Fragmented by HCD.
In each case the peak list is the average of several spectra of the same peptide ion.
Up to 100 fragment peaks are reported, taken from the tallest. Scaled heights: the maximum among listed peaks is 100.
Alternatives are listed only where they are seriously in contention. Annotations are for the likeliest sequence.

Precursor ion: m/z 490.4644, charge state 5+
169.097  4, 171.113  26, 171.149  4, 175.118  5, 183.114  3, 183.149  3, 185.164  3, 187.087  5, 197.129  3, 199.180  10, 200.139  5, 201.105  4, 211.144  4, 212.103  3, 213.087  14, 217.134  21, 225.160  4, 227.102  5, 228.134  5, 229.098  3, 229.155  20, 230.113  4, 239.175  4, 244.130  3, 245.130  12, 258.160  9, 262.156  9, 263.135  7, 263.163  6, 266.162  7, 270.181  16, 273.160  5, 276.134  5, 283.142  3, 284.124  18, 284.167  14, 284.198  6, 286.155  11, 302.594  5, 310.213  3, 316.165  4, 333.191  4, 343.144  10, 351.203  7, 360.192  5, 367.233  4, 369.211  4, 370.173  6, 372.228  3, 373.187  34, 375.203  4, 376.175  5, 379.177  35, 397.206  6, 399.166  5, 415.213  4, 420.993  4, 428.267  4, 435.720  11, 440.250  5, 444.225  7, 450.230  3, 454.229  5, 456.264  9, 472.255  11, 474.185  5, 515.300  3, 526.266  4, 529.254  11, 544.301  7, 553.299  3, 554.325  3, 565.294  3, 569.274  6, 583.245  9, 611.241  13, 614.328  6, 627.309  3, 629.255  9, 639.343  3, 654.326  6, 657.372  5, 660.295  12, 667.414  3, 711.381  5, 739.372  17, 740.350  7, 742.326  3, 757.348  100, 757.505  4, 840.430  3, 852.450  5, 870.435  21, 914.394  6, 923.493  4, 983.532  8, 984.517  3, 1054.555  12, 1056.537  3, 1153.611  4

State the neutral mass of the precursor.
2447.286 Da [(m/z − 1.00728) × 5].

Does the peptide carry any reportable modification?
Negative.

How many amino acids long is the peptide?
22 residues long.

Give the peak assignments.
284.17 is y2 | 415.21 is y3 | 529.25 is y4 | 660.30 is y5 | 757.35 is y6 | 379.18 is y6++ | 870.44 is y7 | 435.72 is y7++ | 983.53 is y8 | 1054.56 is y9 | 1153.61 is y10 | 171.11 is b2 | 270.18 is b3 | 456.26 is b4 | 739.37 is b7 | 852.45 is b8 | 923.49 is b9 | 266.16 is y2-H2O | 397.21 is y3-H2O | 428.27 is a4 | 711.38 is a7 | 284.12 is int. PDA | 284.20 is int. VAI | 316.17 is int. APF | 343.14 is int. PMN | 373.19 is int. PFQ | 375.20 is int. FQV | 399.17 is int. WPD | 444.23 is int. APFQ | 472.26 is int. PFQV | 474.19 is int. PMNM | 565.29 is int. PDAIAP | 611.24 is int. PMNMH

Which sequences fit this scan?
GIVWPDAIAPFQVAILPMNMHK (firm)

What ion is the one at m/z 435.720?
The annotation at m/z 435.720 is y7++, which stands for the last 7 residues (LPMNMHK), charge 2+.